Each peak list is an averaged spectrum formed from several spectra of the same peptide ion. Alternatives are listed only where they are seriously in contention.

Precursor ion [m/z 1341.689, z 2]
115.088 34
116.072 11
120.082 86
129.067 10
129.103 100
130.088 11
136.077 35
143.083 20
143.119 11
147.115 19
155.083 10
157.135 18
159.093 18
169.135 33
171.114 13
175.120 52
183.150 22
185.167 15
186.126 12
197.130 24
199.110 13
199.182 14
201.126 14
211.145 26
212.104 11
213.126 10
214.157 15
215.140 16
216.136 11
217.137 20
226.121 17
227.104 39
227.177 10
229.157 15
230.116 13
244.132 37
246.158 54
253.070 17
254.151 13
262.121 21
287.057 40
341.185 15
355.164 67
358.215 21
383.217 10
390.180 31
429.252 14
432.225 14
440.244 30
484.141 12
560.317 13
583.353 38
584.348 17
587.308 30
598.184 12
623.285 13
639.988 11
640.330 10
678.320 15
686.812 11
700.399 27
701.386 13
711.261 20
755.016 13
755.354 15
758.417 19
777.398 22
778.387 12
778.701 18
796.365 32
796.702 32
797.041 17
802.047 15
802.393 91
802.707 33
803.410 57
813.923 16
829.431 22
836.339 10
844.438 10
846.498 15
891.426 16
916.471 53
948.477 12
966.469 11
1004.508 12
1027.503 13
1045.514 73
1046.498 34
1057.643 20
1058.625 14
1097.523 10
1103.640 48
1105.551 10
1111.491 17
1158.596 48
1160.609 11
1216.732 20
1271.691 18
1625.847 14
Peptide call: PFIAINC[Carbamidomethyl]GALPEQLLESELFGHAR (confidence 98%)
Mods: carbamidomethylation on C7; Elemental formula: C121H188N32O35S; Calculated monoisotopic mass: 2681.3636 Da; Matched intensity: 28%; Protein match: Transcriptional regulatory protein GlrR (glrR, P0AFU4); Organism: Escherichia coli
Annotation: {"120.082": "imm. F", "175.120": "y1", "217.137": "a2", "246.158": "y2", "355.164": "int(PEQ)", "358.215": "b3", "383.217": "y3", "429.252": "b4", "440.244": "y4", "587.308": "y5", "700.399": "y6", "829.431": "y7", "916.471": "y8", "1027.503": "y9-H2O", "1045.514": "y9", "1158.596": "y10", "1271.691": "y11", "1625.847": "y14"}

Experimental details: The sample is from Escherichia coli. The fragments were produced by HCD.